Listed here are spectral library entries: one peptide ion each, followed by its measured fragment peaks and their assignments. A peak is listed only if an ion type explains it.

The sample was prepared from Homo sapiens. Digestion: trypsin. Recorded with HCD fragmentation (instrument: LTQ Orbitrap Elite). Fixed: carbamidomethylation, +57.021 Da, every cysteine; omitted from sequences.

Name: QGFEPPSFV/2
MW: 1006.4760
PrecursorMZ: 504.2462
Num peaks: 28
120.081 999 immonium F
157.097 21 int(PS-28)
167.081 34 int(PS-18)
168.076 29 b2-18
185.093 22 int(PS)
186.087 21 b2
195.112 19 int(PP)
207.113 32 int(SF-28)
227.102 28 int(EP)
235.108 36 int(SF)
264.134 154 int(PPS-18)
265.156 115 y2
277.118 40 int(FE)
282.144 97 int(PPS)
315.145 16 b3-18
316.129 29 b3-17
333.156 67 b3
429.210 29 int(PPSF)
444.188 100 b4-18
449.238 24 y4
462.196 98 b4
528.279 20 y5-18
541.238 31 b5-18
546.291 90 y5
559.252 55 b5
715.339 35 a7
725.324 71 b7-18
743.336 82 b7
Estimated probability: 99%

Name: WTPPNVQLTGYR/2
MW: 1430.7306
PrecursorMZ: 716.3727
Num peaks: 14
136.075 22 immonium Y
159.091 34 immonium W
212.103 41 int(PN)
260.139 36 a2
496.246 30 y4
524.283 180 y9^2+
564.299 46 y10-17^2+
572.808 999 y10^2+
609.331 70 y5
737.396 76 y6
836.461 77 y7
950.498 89 y8
1047.554 205 y9
1144.613 248 y10
Estimated probability: 99%

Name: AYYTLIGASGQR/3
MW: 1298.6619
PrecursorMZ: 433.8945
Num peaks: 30
129.066 70 int(GA)
136.076 550 immonium Y
145.061 29 int(SG)
175.119 121 y1
187.145 35 int(TL-28)
207.113 336 a2
215.139 38 int(TL)
224.119 45 y4^2+
235.108 145 b2
237.124 72 int(YT-28)
247.108 127 int(YT-18)
265.118 71 int(YT)
279.143 31 y6-18^2+
303.175 67 y2
360.196 304 y3
398.169 60 b3
410.171 97 int(YYT-18)
428.178 34 int(YYT)
447.230 503 y4
481.206 207 b4-18
499.217 86 b4
518.267 139 y5
557.278 72 y6-18
558.265 55 y6-17
575.289 999 y6
594.294 91 b5-18
612.302 27 b5
688.370 143 y7
801.456 53 y8
902.505 34 y9
Estimated probability: 99%

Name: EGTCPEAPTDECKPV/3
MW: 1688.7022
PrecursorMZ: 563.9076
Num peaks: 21
133.043 719 immonium C(cam)
215.139 999 y2
270.108 127 b3-18
298.139 450 int(PEA)
314.137 161 int(PTD)
343.234 145 y3
405.107 192 int(DEC)
430.138 244 b4-18
448.151 181 b4
473.222 369 y8^2+
503.261 137 y4
506.155 134 int(TDEC)
603.206 167 int(PTDEC)
656.231 152 b6-18
674.242 209 b6
731.302 370 int(PTDECK)
745.280 205 b7
747.334 227 y6
848.383 225 y7
927.419 151 y8-18
945.430 215 y8
Estimated probability: 99%

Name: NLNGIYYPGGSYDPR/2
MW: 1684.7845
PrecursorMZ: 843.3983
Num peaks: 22
136.076 64 immonium Y
172.071 37 int(NG)
175.119 60 y1
200.139 163 a2
228.134 119 b2
254.161 26 y2-18
255.144 19 y2-17
272.171 999 y2
285.156 67 int(LNG)
342.176 28 b3
382.172 30 b4-17
399.197 135 b4
484.287 42 a5
495.254 30 b5-17
512.280 35 b5
577.221 65 int(PGGSYD)
658.323 18 b6-17
848.388 324 y8
1011.450 123 y9
1174.513 209 y10
1287.598 17 y11
1344.628 34 y12
Estimated probability: 99%